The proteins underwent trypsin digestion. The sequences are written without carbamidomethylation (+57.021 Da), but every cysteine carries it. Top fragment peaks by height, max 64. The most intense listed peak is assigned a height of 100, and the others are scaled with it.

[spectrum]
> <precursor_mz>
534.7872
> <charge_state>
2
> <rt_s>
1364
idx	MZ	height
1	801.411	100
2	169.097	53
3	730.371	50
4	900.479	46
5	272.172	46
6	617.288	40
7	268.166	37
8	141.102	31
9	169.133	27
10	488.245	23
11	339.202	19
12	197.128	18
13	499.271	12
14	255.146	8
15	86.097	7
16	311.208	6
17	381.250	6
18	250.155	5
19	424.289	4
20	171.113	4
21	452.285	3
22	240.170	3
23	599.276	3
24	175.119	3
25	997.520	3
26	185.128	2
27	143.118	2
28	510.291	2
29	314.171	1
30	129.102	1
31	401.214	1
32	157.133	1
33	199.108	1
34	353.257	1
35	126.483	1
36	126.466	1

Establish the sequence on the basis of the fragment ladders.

The precursor has m/z 534.7872 and charge 2+, which gives a neutral mass of 1067.560 Da.

The y-ion series, read from the C-terminus, with a start of 19.018 (water plus a proton):
y1 175.119: +156.101 = R
y2 272.172: +97.053 = P
y3 401.214: +129.042 = E
y4 488.245: +87.031 = S
y5 617.288: +129.043 = E
y6 730.371: +113.083 = L/I
y7 801.411: +71.040 = A
y8 900.479: +99.068 = V
From the end of the y ladder to the whole peptide (MH+): 168.09 = a gap, perhaps A + P

b ladder (N-terminus first), start = proton (1.007):
b2 169.097: +168.090 = a gap, perhaps A + P
b3 268.166: +99.069 = V
b4 339.202: +71.036 = A
b5 452.285: +113.083 = L/I

These singly charged ions give only part of the sequence: {168.090}VALESEPR. L stands for leucine or isoleucine, which have the same mass.

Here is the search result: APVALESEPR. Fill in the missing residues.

The gap of 168.090 is AP, calculated 168.090.
Its calculated mass is 1067.561 Da, and the precursor gives 1067.560.

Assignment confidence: secure, 99%
Interpreted peaks: 86.097 imm L/I; 141.102 a2; 143.118 internal VA-CO; 157.133 internal AL-CO; 169.097 b2; 169.133 internal PV-CO; 171.113 internal VA; 175.119 y1; 185.128 internal AL; 197.128 internal PV; 240.170 a3; 250.155 b3-H2O; 255.146 y2-NH3; 268.166 b3; 272.172 y2; 311.208 a4; 314.171 internal ALE; 339.202 b4; 381.250 internal PVAL; 401.214 y3; 424.289 a5; 452.285 b5; 488.245 y4; 499.271 y9++; 510.291 internal PVALE; 599.276 y5-H2O; 617.288 y5; 730.371 y6; 801.411 y7; 900.479 y8